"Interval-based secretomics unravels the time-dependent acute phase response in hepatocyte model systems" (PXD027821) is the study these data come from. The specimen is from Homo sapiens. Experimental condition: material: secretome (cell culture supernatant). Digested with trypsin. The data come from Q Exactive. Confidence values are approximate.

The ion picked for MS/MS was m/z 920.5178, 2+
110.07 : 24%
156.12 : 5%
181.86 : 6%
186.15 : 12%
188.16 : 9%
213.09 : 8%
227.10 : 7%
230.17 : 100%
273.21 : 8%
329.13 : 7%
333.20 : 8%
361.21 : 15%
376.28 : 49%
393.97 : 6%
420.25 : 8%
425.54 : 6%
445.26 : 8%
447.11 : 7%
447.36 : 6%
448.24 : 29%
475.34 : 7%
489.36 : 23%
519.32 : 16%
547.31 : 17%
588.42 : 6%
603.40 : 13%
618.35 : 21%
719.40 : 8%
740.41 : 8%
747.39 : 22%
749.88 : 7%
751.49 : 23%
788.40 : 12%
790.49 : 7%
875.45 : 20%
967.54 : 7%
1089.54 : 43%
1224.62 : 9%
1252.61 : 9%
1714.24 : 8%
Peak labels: intact tag 230.17, b1 361.21, y1 376.28, a2 420.25, b2 448.24, y2 489.36, a3 519.32, b3 547.31, y3 588.42, b4 618.35, a5 719.40, b5 747.39, y4 751.49, b6 875.45, b8 1089.54, a9 1224.62, b9 1252.61
Proposed sequence: (tmt)-MSVAEQVDYVIK(tmt) (secure)
Mods: a TMT 6/10/11-plex tag on the N-terminus and a TMT 6/10/11-plex tag on K12; Monoisotopic mass: 1839.0218 Da; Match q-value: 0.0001; Neutral mass: 1839.021 Da; Residues the ladder does not order: V7-D8